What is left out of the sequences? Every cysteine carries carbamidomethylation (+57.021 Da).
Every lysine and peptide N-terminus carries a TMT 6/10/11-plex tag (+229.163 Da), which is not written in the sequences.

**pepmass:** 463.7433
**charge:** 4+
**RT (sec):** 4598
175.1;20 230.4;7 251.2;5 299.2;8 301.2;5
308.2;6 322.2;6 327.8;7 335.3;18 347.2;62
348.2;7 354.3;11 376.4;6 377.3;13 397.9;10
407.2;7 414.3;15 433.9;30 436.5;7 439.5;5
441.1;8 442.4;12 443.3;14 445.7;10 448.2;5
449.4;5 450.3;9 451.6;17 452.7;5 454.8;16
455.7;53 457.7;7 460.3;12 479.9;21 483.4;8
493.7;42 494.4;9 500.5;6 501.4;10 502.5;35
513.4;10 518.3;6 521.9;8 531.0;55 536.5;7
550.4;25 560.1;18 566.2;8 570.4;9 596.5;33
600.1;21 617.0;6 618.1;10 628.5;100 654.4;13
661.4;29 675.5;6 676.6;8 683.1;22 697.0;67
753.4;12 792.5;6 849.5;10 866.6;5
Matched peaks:
y1 +R: 175.1
y3 +GD: 347.2
y4 +L: 460.3
y5^2 +H: 299.2
y6 +G: 654.4
y6^2: 327.8
y7^2 +V: 377.3
y8 +L: 866.6
y8^2: 433.9
y9^2 +H: 502.5
y9^3: 335.3
y10^2 +G: 531.0
y10^3: 354.3
y11^2 +M: 596.5
y11^3: 397.9
y12^2 +C: 676.6
b1 +A: 301.2
b2 +I: 414.3
b3 +S: 501.4
b4 +C: 661.4
b5 +M: 792.5
b6 +G: 849.5
b7^2 +H: 493.7
b8^2 +L: 550.4
b9^2 +V: 600.1
b10^2 +G: 628.5
b11^2 +H: 697.0
b3-H2O: 483.4
y7 or b12^2: 753.4
First choice: AISCMGHLVGHLGDR
Estimated confidence: high
Other contenders: none
PTMs: only the fixed ones
Error: -0.3 ppm
Explained intensity: 65%
Cleavages seen: 13 of 14
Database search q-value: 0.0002
Protein match: Cullin-associated NEDD8-dissociated protein 2 (CAND2, O75155)
Protein positions: 591-605
Protein's organism: Homo sapiens
Neutral mass: 1850.944 Da

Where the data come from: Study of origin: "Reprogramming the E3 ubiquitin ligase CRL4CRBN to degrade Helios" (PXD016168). The sample was prepared from Homo sapiens. Proteolysis: trypsin. Acquisition details: instrument Orbitrap Fusion Lumos, fragmentation CID. Fragment masses are of low resolution, good to about 0.5 m/z.